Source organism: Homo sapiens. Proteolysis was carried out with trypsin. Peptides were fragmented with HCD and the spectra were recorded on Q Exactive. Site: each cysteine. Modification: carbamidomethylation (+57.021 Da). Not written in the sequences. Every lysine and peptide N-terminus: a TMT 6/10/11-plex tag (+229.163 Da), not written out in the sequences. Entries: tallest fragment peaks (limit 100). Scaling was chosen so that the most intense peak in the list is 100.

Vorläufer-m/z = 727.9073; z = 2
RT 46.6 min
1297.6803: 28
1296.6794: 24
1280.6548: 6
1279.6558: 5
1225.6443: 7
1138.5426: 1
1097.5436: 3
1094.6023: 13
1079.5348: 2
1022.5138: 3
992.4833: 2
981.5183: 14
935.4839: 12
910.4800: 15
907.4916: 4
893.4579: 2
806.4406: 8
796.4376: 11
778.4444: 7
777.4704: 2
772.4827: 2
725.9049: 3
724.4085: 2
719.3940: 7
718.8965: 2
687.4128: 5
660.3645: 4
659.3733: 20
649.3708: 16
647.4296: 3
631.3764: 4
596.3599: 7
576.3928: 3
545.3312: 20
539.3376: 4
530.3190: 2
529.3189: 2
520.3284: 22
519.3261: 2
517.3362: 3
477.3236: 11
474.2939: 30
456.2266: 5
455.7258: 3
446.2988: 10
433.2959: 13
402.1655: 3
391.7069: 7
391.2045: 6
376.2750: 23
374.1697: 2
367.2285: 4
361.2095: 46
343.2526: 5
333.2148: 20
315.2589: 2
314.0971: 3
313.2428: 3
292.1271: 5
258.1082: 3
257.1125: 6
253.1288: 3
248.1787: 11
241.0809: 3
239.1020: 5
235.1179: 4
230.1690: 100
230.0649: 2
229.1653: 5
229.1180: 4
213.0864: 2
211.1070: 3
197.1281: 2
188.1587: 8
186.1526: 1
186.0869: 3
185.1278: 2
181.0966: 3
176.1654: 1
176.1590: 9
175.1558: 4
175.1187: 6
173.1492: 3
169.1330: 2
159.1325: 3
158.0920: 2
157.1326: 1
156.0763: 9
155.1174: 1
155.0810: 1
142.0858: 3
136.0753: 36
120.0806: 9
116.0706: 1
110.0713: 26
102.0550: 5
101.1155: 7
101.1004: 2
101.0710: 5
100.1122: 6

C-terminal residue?
Lysine [K].

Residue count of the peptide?
9 residues in total.

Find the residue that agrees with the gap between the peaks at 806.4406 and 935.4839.
Observed difference: 129.0433. Matching residue: glutamate (E). Residue mass: 129.0426.

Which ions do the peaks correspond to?
y1 at 376.28, y2 at 433.30, y3 at 520.33, y4 at 649.37, y5 at 796.44, y6 at 910.48, y7 at 981.52, y8 at 1094.60, b1 at 361.21, b2 at 474.29, b3 at 545.33, b4 at 659.37, b5 at 806.44, b6 at 935.48, b7 at 1022.51, b8 at 1079.53, y6-NH3 at 893.46, a1 at 333.21, a2 at 446.30, a3 at 517.34, a4 at 631.38, a5 at 778.44, a6 at 907.49, prec-H2O^2+ at 718.90, prec-NH3^2+ at 719.39, LA-CO internal at 157.13, AN-CO internal at 158.09, LA internal at 185.13, AN internal at 186.09, Imm-E at 102.06, Imm-F at 120.08, cleaved tag at 230.17

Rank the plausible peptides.
MLANFESGK 99%